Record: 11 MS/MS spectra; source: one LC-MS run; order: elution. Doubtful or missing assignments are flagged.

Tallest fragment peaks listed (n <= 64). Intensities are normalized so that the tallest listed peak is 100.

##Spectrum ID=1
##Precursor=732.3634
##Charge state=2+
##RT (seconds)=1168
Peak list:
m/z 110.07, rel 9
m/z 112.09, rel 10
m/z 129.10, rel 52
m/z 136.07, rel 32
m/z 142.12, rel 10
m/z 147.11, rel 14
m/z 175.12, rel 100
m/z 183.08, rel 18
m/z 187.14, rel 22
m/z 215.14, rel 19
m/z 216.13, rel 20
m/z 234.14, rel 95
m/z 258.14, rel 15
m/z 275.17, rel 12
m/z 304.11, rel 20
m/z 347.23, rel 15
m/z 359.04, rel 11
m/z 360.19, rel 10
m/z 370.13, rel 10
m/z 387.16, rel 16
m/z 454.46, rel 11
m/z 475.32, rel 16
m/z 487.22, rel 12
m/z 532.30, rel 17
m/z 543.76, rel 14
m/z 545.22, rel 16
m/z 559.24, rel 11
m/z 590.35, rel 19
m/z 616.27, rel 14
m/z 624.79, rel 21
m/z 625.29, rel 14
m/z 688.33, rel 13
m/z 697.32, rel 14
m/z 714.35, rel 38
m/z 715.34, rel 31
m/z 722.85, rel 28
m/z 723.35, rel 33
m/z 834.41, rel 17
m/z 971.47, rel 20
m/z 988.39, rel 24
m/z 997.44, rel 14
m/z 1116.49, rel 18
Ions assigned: y1+ = 147.11, y2+ = 234.14, y3+ = 347.23, y4+ = 475.32, y5+ = 590.35, y7+ = 834.41, y8+ = 971.47, y10++ = 624.79, b2+ = 215.14, b8+ = 988.39, b9+ = 1116.49, y1-H2O+ = 129.10, y2-H2O+ = 216.13, y10-NH3++ = 616.27, b3-H2O+ = 360.19, a2+ = 187.14, precursor-H2O++ = 722.85, precursor-NH3++ = 723.35, Imm-H = 110.07, Imm-Y = 136.07
Call: LTYNHEDDKISK via the M+1 peak (99%)

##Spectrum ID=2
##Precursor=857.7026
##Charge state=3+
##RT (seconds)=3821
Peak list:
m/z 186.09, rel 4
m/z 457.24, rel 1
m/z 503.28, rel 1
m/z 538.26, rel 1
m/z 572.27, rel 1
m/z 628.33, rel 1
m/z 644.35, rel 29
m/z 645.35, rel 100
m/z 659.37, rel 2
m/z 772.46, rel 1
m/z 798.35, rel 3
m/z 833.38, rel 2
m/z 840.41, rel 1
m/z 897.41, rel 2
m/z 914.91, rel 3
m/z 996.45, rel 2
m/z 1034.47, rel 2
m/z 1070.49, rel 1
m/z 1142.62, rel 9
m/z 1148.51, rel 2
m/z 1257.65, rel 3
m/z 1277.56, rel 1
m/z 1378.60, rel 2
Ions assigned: y4+ = 538.26, y6+ = 798.35, y7+ = 897.41, y8+ = 1034.47, y9+ = 1148.51, y10+ = 1277.56, y11+ = 1378.60, y14++ = 833.38, y15++ = 914.91, y16++ = 996.45, b2+ = 186.09
Call: ANMDFYYSSLTENHVMEAYER via the M+1 peak (90%)

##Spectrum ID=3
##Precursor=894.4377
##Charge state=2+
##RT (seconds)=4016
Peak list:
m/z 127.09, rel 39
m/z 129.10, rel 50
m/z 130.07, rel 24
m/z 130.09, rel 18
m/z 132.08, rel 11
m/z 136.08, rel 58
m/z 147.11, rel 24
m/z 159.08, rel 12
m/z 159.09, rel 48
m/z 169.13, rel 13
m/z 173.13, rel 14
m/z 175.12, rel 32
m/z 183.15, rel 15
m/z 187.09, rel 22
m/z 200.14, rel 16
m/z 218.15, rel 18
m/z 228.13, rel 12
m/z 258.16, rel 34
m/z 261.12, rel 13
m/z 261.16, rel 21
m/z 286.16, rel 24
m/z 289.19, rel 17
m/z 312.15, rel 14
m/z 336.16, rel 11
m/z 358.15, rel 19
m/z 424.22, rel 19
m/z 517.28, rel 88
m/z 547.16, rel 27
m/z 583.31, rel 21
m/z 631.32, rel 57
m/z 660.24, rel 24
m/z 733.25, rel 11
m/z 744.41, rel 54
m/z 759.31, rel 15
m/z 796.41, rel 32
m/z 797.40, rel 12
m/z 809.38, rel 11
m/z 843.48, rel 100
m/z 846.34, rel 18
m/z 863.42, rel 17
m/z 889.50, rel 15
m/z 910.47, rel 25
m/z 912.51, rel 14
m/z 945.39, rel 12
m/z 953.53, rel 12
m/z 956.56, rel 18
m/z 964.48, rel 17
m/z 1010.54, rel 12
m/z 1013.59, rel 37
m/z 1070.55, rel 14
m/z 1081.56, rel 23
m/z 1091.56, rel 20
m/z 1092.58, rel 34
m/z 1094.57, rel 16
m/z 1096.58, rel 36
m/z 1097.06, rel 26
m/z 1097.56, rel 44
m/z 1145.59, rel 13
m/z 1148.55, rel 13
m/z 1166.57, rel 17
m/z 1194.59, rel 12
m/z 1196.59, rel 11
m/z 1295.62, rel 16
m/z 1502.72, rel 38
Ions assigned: y1+ = 175.12, y6+ = 796.41, y8+ = 910.47, y10+ = 1096.58, b3+ = 358.15, Imm-W = 159.09
Call: WGNFWSVGGAWNIHR via the M+1 peak (45%)

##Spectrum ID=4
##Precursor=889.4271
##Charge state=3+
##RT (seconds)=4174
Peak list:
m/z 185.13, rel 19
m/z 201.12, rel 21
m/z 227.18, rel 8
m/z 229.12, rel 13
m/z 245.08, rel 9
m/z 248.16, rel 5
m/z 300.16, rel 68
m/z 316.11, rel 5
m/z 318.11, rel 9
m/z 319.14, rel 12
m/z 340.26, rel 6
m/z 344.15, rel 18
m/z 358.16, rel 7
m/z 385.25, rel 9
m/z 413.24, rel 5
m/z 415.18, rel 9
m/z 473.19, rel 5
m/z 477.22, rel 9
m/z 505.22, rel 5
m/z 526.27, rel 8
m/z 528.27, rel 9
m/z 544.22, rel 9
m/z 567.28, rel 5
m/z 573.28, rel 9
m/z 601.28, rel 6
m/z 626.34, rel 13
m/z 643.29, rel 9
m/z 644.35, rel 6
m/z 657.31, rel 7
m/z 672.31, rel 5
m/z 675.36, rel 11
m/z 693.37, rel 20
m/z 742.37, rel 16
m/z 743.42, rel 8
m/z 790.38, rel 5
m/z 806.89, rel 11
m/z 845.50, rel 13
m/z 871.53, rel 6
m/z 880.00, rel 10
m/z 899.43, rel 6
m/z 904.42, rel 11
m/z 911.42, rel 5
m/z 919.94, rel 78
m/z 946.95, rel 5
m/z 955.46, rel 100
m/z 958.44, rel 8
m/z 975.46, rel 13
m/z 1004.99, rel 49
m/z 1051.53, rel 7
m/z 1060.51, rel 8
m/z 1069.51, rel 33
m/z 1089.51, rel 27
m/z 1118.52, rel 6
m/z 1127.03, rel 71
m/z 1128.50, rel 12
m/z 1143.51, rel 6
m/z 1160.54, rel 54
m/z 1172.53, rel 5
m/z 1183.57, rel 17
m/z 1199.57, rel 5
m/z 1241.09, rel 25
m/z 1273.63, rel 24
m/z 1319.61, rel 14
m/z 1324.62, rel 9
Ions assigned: y6+ = 693.37, y9+ = 1051.53, y13++ = 742.37, y14++ = 806.89, y16++ = 919.94, y17++ = 955.46, y18++ = 1004.99, y19++ = 1069.51, y20++ = 1127.03, y21++ = 1183.57, y22++ = 1241.09, b2+ = 185.13, b3+ = 300.16, b4+ = 413.24, b5+ = 528.27, b6+ = 657.31, y6-H2O+ = 675.36, y7-H2O+ = 790.38, y16-NH3++ = 911.42, y17-NH3++ = 946.95, y19-H2O++ = 1060.51, y20-NH3++ = 1118.52, a4+ = 385.25, int LD-CO = 201.12, int LD = 229.12, int DE = 245.08, int EEG = 316.11, int DID = 344.15, int DEVA = 415.18, int DIDE = 473.19
Call: ALDIDEVAPEEGLFDRSDNVSFAR via the M+1 peak (90%)

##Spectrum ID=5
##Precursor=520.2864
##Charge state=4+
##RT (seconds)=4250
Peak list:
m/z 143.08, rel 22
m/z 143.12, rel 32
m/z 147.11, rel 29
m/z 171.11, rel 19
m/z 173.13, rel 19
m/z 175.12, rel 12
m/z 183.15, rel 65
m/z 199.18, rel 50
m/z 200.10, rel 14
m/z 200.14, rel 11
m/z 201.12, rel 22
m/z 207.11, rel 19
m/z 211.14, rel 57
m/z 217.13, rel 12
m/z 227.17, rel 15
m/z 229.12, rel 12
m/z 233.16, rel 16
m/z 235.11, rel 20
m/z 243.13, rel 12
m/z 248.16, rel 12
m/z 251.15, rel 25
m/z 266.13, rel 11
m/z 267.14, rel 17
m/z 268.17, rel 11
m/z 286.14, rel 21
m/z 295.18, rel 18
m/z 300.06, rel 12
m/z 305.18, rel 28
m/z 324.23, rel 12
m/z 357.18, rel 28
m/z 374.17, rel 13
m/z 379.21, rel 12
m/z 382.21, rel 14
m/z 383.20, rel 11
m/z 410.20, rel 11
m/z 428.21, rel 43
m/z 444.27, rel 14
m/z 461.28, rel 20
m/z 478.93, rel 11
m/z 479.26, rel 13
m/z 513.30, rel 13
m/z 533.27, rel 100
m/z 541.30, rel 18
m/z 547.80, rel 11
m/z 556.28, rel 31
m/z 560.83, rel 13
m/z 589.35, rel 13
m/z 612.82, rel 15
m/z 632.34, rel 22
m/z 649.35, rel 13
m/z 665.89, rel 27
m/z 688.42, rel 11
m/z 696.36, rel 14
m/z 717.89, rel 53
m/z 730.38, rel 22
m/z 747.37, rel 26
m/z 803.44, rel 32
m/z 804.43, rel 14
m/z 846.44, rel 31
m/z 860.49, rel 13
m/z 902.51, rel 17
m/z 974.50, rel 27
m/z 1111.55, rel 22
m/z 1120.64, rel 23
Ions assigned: y1+ = 147.11, y2+ = 248.16, y3+ = 305.18, y5+ = 533.27, y5++ = 267.14, y6+ = 632.34, y7+ = 747.37, y8+ = 846.44, y9+ = 974.50, y10+ = 1111.55, y10++ = 556.28, y11++ = 612.82, y13++ = 717.89, y13+++ = 478.93, b2+ = 143.08, b3+ = 200.10, b5+ = 428.21, b6+ = 541.30, b4-H2O+ = 295.18, b5-H2O+ = 410.20, int GID = 286.14, int PIL = 324.23, int AGID = 357.18, int LHQ = 379.21, int PILH = 461.28, int PILHQ = 589.35, int PILHQV = 688.42, y13+++ M+1 = 479.26
Call: AAGIDLTPILHQVDVPMGTK via the M+2 peak (99%)

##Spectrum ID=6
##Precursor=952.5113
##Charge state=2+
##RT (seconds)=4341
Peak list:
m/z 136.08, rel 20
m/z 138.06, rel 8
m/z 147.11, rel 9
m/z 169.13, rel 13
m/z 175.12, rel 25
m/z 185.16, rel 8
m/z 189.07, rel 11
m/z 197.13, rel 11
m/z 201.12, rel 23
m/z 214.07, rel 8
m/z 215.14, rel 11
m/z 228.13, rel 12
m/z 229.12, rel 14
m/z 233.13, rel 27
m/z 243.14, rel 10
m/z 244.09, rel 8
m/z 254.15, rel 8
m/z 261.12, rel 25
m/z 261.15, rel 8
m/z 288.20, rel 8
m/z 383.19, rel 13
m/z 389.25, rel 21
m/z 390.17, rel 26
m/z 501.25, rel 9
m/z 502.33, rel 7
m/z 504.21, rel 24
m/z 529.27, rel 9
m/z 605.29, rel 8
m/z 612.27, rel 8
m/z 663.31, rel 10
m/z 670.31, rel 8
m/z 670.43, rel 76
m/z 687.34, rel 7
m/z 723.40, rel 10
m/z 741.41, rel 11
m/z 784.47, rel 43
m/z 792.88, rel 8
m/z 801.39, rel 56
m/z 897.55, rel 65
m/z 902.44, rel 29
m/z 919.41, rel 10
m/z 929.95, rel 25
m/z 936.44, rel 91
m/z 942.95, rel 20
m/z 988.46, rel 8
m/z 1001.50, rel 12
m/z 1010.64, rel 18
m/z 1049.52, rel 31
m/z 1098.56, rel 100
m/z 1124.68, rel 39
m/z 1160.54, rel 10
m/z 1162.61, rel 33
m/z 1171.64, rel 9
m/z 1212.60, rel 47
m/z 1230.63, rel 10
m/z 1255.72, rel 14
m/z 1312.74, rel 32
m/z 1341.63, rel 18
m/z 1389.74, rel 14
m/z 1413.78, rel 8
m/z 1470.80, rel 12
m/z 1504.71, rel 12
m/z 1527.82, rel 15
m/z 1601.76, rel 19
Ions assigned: y1+ = 175.12, y2+ = 288.20, y3+ = 389.25, y4+ = 502.33, y6+ = 670.43, y7+ = 784.47, y8+ = 897.55, y9+ = 1010.64, y10+ = 1124.68, y11+ = 1255.72, y12+ = 1312.74, y13+ = 1413.78, y14+ = 1470.80, y15+ = 1527.82, b2+ = 229.12, b10-H2O+ = 988.46, a2+ = 201.12
Call: EVFGGTGMNILNPALTIR via the M+1 peak (99%)

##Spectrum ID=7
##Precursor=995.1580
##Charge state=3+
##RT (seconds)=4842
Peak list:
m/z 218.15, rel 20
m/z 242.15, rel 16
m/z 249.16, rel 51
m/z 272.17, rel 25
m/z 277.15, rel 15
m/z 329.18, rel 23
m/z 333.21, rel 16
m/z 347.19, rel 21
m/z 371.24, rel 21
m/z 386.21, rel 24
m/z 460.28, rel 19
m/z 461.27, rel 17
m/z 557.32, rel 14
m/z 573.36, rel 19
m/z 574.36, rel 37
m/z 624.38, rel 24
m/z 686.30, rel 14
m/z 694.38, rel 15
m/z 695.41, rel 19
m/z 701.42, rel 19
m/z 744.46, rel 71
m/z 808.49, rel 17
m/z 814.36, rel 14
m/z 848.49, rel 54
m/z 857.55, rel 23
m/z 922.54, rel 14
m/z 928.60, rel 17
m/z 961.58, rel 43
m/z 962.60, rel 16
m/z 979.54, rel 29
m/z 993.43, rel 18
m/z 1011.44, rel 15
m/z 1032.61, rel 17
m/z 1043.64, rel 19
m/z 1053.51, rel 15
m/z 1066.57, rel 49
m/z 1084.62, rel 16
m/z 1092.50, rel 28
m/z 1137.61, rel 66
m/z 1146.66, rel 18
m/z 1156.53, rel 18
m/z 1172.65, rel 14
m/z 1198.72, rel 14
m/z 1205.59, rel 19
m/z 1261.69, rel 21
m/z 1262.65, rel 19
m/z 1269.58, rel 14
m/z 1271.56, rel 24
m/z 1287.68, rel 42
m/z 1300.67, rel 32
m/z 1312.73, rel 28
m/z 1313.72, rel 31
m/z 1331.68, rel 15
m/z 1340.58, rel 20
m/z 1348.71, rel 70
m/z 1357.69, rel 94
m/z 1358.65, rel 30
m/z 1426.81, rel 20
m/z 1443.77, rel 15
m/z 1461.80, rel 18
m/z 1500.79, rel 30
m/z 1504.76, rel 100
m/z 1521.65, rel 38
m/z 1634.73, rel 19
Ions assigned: y2+ = 218.15, y3+ = 347.19, y4+ = 460.28, y5+ = 573.36, y6+ = 701.42, y7+ = 848.49, y8+ = 961.58, y9+ = 1032.61, y10+ = 1146.66, y11+ = 1261.69, y12+ = 1348.71, y13+ = 1461.80, b10+ = 1156.53, b11+ = 1271.56, b13+ = 1521.65, b14+ = 1634.73, b18++ = 1011.44, y3-H2O+ = 329.18, y12-NH3+ = 1331.68, y13-H2O+ = 1443.77, b12-H2O+ = 1340.58
Call: EDNVQGDREIDSYISDNALFQLLEAK via the M+1 peak (99%)

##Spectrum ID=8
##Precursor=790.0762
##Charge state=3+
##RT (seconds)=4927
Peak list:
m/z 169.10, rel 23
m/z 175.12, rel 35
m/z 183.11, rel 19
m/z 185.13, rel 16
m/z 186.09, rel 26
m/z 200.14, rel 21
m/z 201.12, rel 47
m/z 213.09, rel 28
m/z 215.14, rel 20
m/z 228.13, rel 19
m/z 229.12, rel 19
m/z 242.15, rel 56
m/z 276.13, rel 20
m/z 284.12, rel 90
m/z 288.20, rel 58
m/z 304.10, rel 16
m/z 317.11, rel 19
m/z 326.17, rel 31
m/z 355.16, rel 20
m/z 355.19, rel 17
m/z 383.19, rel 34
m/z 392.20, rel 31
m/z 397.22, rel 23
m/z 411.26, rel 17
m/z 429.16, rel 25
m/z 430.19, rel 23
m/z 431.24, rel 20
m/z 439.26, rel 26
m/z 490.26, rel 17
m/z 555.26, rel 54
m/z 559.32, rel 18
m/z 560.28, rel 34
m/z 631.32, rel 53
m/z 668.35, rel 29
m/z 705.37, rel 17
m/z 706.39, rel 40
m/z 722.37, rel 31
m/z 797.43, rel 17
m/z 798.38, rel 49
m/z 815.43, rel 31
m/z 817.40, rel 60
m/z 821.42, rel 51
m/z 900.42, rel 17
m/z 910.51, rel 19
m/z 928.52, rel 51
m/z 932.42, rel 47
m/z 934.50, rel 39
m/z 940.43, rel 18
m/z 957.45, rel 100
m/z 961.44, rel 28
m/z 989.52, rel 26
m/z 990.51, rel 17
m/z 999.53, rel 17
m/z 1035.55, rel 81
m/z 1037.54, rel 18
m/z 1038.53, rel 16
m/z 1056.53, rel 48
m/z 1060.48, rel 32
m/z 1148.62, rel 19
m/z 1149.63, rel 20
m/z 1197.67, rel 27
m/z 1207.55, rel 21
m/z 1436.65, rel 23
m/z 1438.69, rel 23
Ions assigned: y3+ = 392.20, y4+ = 555.26, y5+ = 668.35, y7+ = 900.42, y8+ = 957.45, y9+ = 1056.53, y13+ = 1438.69, y18++ = 989.52, b2+ = 242.15, b4+ = 490.26, b7+ = 815.43, b8+ = 928.52, y8-NH3+ = 940.43, y9-H2O+ = 1038.53, b7-H2O+ = 797.43, b8-H2O+ = 910.51, int PAD = 284.12, int PDL = 326.17, int PADV = 383.19, int PDLL = 439.26
Call: IQFTPDLLPADVVGTMIYNMK via the M+2 peak (99%)

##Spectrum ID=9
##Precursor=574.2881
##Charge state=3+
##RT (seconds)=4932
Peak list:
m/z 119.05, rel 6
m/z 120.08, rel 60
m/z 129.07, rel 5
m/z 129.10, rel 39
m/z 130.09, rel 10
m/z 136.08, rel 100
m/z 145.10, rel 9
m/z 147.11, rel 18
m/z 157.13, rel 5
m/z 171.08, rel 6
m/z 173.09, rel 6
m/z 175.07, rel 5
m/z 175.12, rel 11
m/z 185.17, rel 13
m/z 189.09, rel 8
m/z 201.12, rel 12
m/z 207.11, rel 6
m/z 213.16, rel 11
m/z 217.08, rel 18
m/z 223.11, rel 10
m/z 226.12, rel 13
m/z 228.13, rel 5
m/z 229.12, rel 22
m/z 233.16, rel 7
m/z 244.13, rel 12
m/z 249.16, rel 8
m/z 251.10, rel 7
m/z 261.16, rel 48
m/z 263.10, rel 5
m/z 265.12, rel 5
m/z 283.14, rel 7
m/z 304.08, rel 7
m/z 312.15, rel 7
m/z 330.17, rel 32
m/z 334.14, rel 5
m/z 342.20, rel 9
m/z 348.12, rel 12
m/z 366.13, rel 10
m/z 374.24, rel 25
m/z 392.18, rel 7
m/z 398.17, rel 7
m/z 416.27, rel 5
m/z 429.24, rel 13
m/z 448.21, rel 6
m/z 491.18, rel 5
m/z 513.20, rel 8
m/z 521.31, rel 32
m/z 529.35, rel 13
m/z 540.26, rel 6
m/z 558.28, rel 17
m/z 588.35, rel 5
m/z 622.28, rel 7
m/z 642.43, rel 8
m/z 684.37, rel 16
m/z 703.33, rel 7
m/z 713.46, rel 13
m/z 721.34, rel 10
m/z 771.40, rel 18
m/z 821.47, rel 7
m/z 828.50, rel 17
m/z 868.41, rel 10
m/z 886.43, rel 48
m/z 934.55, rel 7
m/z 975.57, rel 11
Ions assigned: y1+ = 147.11, y2+ = 261.16, y3+ = 374.24, y4+ = 521.31, y5+ = 684.37, y6+ = 771.40, y7+ = 886.43, b2+ = 217.08, b3+ = 330.17, b4+ = 429.24, b5+ = 558.28, b6+ = 721.34, y1-H2O+ = 129.10, y1-NH3+ = 130.09, y2-NH3+ = 244.13, y7-H2O+ = 868.41, b3-H2O+ = 312.15, b5-H2O+ = 540.26, b6-H2O+ = 703.33, a2+ = 189.09, int LV-CO = 185.17, int DL-CO = 201.12, int LV = 213.16, int SY-CO = 223.11, int LN = 228.13, int DL = 229.12, int SY = 251.10, int LVE = 342.20, int DSY-H2O = 348.12, int DSY = 366.13, int VEY = 392.18, int SYF = 398.17, int DSYF = 513.20, Imm-F = 120.08, Imm-Y = 136.08
Call: TDLVEYIDSYFLNK via the M+1 peak (99%)

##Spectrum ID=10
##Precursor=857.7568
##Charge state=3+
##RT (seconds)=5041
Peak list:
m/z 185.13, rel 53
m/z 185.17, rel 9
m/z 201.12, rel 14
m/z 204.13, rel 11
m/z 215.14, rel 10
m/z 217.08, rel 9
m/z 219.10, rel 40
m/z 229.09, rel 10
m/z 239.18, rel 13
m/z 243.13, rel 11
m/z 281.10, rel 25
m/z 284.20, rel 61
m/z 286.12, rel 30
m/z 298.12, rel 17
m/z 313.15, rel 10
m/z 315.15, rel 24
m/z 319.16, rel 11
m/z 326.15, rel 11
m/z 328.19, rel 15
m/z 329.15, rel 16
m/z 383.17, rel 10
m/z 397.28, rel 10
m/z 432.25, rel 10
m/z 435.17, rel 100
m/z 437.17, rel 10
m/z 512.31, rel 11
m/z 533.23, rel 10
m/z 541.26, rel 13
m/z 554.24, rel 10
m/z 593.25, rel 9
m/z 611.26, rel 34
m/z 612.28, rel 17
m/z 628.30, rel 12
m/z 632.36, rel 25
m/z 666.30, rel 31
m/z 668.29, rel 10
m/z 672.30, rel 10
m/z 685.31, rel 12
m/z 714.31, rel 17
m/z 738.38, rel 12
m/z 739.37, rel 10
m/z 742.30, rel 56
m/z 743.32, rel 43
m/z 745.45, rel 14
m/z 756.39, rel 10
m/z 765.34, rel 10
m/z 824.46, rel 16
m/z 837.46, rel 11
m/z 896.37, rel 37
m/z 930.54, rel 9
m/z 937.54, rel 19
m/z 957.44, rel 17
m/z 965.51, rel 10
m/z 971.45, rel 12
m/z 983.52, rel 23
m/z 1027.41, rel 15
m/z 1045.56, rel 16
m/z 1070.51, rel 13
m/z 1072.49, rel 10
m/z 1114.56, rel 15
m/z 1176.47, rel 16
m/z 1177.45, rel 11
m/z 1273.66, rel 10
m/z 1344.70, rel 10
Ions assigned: y2+ = 219.10, y4+ = 533.23, b2+ = 185.13, b3+ = 284.20, b4+ = 397.28, b5+ = 512.31, b8+ = 824.46, b9+ = 937.54, y3-H2O+ = 329.15
Call: AIVIDPSQLMADVDLENNVWQAE via the M+1 peak (85%)

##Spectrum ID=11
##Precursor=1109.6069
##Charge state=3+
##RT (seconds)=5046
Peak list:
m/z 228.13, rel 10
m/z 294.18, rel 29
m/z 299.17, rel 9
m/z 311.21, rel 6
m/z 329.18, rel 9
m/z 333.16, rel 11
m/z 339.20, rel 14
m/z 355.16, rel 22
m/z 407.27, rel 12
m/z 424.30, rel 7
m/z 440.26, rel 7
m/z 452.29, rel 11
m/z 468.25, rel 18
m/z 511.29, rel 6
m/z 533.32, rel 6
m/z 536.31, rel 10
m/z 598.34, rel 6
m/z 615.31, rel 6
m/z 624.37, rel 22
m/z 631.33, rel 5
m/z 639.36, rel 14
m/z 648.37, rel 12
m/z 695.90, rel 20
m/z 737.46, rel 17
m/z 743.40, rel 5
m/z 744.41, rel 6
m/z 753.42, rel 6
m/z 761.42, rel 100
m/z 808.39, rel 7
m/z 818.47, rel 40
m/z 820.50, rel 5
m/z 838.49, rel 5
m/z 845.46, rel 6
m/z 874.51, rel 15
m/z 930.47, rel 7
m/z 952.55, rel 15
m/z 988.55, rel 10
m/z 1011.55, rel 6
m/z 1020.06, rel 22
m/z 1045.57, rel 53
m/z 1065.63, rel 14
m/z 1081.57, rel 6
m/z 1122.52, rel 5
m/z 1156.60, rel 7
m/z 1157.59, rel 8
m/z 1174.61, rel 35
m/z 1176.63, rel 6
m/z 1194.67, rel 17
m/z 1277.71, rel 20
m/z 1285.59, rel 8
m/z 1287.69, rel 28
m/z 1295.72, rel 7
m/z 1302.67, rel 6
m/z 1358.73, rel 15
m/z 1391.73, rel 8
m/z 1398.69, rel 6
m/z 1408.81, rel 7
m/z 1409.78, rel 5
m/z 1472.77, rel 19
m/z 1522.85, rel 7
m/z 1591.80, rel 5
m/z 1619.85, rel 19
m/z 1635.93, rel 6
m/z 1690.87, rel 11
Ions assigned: y2+ = 294.18, y3+ = 407.27, y4+ = 536.31, y6+ = 761.42, y7+ = 874.51, y8+ = 988.55, y9+ = 1045.57, y10+ = 1174.61, y11+ = 1287.69, y12+ = 1358.73, y13+ = 1472.77, y14+ = 1619.85, y15+ = 1690.87, b4+ = 339.20, b5+ = 452.29, b7+ = 624.37, b8+ = 737.46, b10+ = 952.55, b11+ = 1065.63, b12+ = 1194.67, b13+ = 1295.72, b14+ = 1408.81, b15+ = 1522.85, b16+ = 1635.93, y10-H2O+ = 1156.60, y10-NH3+ = 1157.59, b9-H2O+ = 820.50, b13-H2O+ = 1277.71, a4+ = 311.21, int NL = 228.13, int NLA = 299.17, int LTN = 329.18, int AFN = 333.16, int PQE = 355.16, int LPQE = 468.25, int PAGITA = 511.29, int PQEIF = 615.31
Call: IPAGITALTNLETLNLAFNALEGNLPQEIFK via the M+1 peak (98%)

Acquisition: Organism: Maribacter sp. MAR_2009_72. Sample details: strain: MAR_2009_72 (DSM 29384); material: cells; medium: HaHa_100V with 0.3 g/L casamino acids; treatment: galactose; dose: 2 g/L; time: harvest at OD600 0.25. The digesting enzyme was trypsin. Acquisition details: instrument Q Exactive HF, fragmentation HCD.